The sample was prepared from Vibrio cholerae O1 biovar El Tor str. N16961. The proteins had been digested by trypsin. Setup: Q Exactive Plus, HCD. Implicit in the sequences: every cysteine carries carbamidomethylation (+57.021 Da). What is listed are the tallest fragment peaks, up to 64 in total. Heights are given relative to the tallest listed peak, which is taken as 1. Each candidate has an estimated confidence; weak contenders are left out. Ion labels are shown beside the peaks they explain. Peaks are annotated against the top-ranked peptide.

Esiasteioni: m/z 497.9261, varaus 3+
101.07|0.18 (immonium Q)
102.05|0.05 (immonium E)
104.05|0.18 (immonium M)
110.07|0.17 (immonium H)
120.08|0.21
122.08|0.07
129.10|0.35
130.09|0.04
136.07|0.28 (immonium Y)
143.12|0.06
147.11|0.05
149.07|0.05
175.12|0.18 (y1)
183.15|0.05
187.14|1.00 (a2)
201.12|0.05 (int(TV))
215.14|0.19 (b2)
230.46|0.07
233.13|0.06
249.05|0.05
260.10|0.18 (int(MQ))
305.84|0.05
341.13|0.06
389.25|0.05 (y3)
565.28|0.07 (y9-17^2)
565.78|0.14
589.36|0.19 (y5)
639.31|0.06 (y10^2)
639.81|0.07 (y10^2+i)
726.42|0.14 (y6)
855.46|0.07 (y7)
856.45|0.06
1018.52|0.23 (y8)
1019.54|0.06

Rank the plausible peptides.
TLMQYEHTVTIR, probability 99%

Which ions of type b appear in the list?
b2.

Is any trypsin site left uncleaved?
No missed sites.

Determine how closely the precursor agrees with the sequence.
Referenced to the computed m/z of 497.9257, the error is +0.9 ppm.